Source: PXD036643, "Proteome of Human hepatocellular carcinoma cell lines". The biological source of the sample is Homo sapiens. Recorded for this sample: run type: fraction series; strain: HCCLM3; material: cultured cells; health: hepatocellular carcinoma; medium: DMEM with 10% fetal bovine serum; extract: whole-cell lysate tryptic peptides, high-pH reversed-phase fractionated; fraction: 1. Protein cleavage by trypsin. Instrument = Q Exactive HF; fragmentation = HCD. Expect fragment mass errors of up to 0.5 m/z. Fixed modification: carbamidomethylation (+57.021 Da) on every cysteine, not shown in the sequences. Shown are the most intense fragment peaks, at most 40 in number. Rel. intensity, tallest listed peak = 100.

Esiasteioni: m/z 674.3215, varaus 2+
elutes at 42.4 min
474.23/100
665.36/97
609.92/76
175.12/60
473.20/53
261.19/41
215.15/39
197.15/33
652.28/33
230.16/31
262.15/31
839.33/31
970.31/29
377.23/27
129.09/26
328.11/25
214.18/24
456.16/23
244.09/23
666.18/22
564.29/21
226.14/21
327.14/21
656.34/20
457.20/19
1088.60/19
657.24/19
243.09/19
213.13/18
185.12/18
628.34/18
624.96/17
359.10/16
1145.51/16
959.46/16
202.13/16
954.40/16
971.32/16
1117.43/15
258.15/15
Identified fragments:
mz,ion
175.12,y1
954.40,y8
609.92,y10^2+
243.09,b2
656.34,b5
244.09,y2-H2O
215.15,a2
628.34,a5
1145.51,a10
665.36,p-H2O^2+
Best candidate: EIEYVETVTSR + a sodium ion in place of a proton (+21.982 Da) (site open), probability 0.75 or QTDQGSMQIPSR, probability 0.05 or something unlisted, probability 0.20
Precursor neutral mass: 1346.628 Da